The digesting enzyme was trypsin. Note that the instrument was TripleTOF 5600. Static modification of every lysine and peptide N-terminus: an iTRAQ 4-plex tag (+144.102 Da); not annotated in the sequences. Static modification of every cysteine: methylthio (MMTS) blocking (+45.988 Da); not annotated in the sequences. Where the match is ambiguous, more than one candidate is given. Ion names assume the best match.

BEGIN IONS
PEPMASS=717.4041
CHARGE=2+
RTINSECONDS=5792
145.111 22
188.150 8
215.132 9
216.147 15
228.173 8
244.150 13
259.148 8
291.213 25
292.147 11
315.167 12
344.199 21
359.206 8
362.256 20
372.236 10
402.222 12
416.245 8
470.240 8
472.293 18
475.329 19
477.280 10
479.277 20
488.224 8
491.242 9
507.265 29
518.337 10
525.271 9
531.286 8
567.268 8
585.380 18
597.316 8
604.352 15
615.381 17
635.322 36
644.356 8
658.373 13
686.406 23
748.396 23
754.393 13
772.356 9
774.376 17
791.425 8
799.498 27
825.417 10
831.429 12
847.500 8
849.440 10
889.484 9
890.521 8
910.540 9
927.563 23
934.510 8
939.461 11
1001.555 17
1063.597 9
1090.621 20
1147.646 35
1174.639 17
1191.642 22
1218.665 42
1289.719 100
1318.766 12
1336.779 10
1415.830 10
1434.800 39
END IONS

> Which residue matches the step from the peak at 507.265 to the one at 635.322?
A residue mass of 128.059, that of glutamine (Q), matches the observed gap of 128.057.

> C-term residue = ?
Proline (P).

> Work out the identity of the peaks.
  188.150 a1
  216.147 b1
  344.199 b3
  359.206 y3
  472.293 y4
  507.265 b4
  585.380 y5
  635.322 b5
  686.406 y6
  748.396 b6
  799.498 y7
  910.540 y8-NH3
  927.563 y8
  1090.621 y9
  1147.646 y10
  1218.665 y11
  1318.766 b11

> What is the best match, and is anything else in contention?
AAGYQITLLSRP
Certainty: almost certain, 99%

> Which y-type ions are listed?
y3, y4, y5, y6, y7, y8, y9, y10 and y11.

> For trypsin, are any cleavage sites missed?
Missed sites: 0.

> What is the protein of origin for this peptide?
DUF3426 domain-containing protein (DN052_07230, A0A2W1KLS3), residues 199 to 210.

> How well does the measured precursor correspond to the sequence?
A theoretical m/z of 717.4153 puts the error at -15.6 ppm.